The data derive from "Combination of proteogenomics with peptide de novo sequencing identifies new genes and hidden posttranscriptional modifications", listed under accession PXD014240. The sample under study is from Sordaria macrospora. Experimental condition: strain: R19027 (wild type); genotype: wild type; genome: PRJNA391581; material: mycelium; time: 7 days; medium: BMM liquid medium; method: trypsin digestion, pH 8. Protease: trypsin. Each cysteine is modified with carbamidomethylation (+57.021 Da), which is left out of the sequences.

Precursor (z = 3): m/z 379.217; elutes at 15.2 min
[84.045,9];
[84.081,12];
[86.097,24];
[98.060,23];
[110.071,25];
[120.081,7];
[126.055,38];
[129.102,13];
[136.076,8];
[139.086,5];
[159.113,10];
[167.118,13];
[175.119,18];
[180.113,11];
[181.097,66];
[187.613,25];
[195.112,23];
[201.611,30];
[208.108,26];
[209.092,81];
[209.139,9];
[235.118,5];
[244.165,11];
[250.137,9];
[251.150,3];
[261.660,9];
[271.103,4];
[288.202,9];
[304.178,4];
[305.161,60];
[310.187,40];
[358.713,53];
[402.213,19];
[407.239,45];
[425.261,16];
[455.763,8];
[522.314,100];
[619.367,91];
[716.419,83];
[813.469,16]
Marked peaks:
175.119  y1 +R
288.202  y2 +L
425.261  y3 +H
522.314  y4 +P
261.660  y4++
619.367  y5 +P
310.187  y5++
716.419  y6 +P
358.713  y6++
813.469  y7 +P
407.239  y7++
455.763  y8++ +P
304.178  y8+++
208.108  b2-H2O
209.092  b2-NH3
305.161  b3-H2O
402.213  b4-H2O
167.118  int. PP-CO
195.112  int. PP
235.118  int. PH
251.150  int. HL
84.045  Q-NH3 immonium
86.097  L/I immonium
110.071  H immonium
Best candidate: QPPPPPPHLR
Probability: 0.99
Other candidates: n/a
From protein: Calpain catalytic domain-containing protein (SMACR_03222, A0A8S9A740)
Protein's organism: Sordaria macrospora
Observed mass: 1134.629 Da
Order taken from the database: Q1-P2